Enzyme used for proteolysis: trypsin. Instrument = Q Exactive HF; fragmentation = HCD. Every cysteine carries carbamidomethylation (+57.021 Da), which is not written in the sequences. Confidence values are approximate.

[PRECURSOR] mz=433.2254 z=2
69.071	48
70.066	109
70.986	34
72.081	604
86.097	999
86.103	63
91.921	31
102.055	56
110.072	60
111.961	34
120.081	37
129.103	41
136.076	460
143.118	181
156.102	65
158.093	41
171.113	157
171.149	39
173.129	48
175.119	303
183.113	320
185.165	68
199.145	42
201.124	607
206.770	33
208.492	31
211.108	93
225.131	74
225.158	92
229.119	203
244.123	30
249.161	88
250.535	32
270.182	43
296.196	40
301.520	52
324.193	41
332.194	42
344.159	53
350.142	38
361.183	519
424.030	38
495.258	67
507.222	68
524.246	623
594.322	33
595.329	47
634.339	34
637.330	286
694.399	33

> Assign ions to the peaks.
175.12 = y1 +R; 361.18 = y3 +GE; 524.25 = y4 +Y; 637.33 = y5 +I; 229.12 = b2 +EV; 158.09 = y1-NH3; 344.16 = y3-NH3; 507.22 = y4-NH3; 211.11 = b2-H2O; 324.19 = b3-H2O; 102.06 = a1; 201.12 = a2; 72.08 = imm V; 86.10 = imm L/I; 136.08 = imm Y

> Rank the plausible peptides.
1. EVIYGER (95%)